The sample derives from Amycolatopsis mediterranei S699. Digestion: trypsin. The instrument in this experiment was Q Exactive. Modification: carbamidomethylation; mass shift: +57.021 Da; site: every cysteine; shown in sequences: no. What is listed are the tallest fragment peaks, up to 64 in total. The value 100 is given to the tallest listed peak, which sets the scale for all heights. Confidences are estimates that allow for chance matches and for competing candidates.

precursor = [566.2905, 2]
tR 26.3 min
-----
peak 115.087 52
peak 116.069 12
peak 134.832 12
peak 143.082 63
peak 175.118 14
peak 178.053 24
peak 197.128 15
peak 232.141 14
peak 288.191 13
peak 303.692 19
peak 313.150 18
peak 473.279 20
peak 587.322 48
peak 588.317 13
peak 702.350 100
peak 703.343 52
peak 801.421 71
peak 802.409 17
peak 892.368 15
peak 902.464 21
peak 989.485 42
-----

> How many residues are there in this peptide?
It has 12 residues.

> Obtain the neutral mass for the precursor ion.
1130.566 Da [(m/z − 1.00728) × 2].

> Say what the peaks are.
175.12 → y1
232.14 → y2
473.28 → y5
587.32 → y6
702.35 → y7
801.42 → y8
902.46 → y9
989.49 → y10
143.08 → b2
313.15 → b4-H2O
115.09 → a2

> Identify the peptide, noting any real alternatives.
AASTVDNGLAGR (prob. 99%)

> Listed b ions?
b2.